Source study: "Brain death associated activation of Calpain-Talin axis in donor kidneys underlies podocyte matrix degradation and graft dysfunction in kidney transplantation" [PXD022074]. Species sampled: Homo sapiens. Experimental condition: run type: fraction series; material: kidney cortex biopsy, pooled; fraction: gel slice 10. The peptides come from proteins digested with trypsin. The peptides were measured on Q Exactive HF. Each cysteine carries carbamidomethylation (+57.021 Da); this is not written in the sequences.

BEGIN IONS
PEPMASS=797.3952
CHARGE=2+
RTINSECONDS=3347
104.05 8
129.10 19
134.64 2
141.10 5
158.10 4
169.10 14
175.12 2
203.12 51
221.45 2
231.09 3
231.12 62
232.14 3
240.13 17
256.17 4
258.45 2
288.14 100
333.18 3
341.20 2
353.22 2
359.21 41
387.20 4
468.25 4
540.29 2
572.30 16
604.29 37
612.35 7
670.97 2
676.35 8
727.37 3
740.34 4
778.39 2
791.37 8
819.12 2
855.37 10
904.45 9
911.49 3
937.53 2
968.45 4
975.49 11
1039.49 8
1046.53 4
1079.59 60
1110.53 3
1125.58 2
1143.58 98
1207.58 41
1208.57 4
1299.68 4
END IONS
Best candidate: MVGVPAALDM(ox)M(ox)LTGR
Certainty: high, 99%
PTMs: oxidation on M10 and oxidation on M11; Chemical formula: C66H116N18O21S3; Calculated mass: 1592.7725 Da; Intensity explained: 82%; Backbone bonds with an ion: 11 of 14; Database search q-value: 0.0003; Species: Homo sapiens; Precursor neutral mass: 1592.776 Da
What each peak is: 175.12 (y1), 232.14 (y2), 333.18 (y3), 740.34 (y6), 855.37 (y7), 968.45 (y8), 1039.49 (y9), 1110.53 (y10), 1207.58 (y11), 604.29 (y11^2), 231.12 (b2), 288.14 (b3), 387.20 (b4), 676.35 (y6-CH4SO), 791.37 (y7-CH4SO), 904.45 (y8-CH4SO), 975.49 (y9-CH4SO), 1046.53 (y10-CH4SO), 1143.58 (y11-CH4SO), 572.30 (y11-CH4SO^2), 203.12 (a2), 359.21 (a4), 141.10 (int(PA-CO)), 169.10 (int(PA)), 240.13 (int(PAA)), 256.17 (int(VGV)), 353.22 (int(VGVP)), 468.25 (int(PAALD)), 104.05 (immonium M)